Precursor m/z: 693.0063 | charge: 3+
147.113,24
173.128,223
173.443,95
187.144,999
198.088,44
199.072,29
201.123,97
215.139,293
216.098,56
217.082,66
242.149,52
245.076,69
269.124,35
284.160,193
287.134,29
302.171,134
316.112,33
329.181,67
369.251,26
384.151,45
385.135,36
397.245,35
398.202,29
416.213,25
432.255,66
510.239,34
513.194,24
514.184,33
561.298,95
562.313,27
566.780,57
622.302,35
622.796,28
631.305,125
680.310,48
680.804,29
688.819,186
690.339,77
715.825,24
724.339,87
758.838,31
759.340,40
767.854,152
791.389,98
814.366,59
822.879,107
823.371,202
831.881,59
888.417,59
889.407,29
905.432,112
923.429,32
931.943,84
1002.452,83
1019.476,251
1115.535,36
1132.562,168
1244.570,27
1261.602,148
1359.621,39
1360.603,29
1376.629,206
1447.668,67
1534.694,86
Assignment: TLSLQSAN[+0.9840]EINNTEEREK
Estimated confidence: secure
Next best: none
Calculated mass: 2075.9971 Da; Error: -0.0 ppm; Backbone bonds with an ion: 15 of 17; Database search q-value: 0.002; Residues the ladder does not order: T1-L2, R16-E17
What each peak is: 147.113 -> y1 | 432.255 -> y3 | 561.298 -> y4 | 690.339 -> y5 | 791.389 -> y6 | 905.432 -> y7 | 1019.476 -> y8 | 510.239 -> y8(2+) | 1132.562 -> y9 | 566.780 -> y9(2+) | 1261.602 -> y10 | 631.305 -> y10(2+) | 1376.629 -> y11 | 688.819 -> y11(2+) | 1447.668 -> y12 | 724.339 -> y12(2+) | 1534.694 -> y13 | 767.854 -> y13(2+) | 831.881 -> y14(2+) | 888.417 -> y15(2+) | 931.943 -> y16(2+) | 215.139 -> b2 | 302.171 -> b3 | 1002.452 -> y8-NH3 | 1115.535 -> y9-NH3 | 1244.570 -> y10-NH3 | 622.302 -> y10-H2O(2+) | 622.796 -> y10-NH3(2+) | 680.310 -> y11-NH3(2+) | 715.825 -> y12-NH3(2+) | 759.340 -> y13-NH3(2+) | 822.879 -> y14-H2O(2+) | 823.371 -> y14-NH3(2+) | 923.429 -> y16-NH3(2+) | 284.160 -> b3-H2O | 397.245 -> b4-H2O | 187.144 -> a2 | 173.128 -> LS-CO internal | 198.088 -> QS-H2O internal | 201.123 -> LS internal | 216.098 -> QS internal | 217.082 -> N[+0.9840]E-CO internal | 242.149 -> LQ internal | 245.076 -> N[+0.9840]E internal | 269.124 -> QSA-H2O internal | 287.134 -> QSA internal | 316.112 -> AN[+0.9840]E internal | 329.181 -> SLQ internal | 416.213 -> SLQS internal

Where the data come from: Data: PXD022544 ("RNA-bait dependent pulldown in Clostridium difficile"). Sample origin: Clostridioides difficile 630. RNA-binding proteins of Clostridium difficile strain 630 were captured from cell lysate with biotinylated bait RNAs on streptavidin beads and identified by mass spectrometry. The sample: strain: 630; material: cell lysate; extract: RNA-bait pull-down eluate (streptavidin beads). The digesting enzyme was trypsin. Recorded with HCD fragmentation (instrument: Orbitrap Fusion).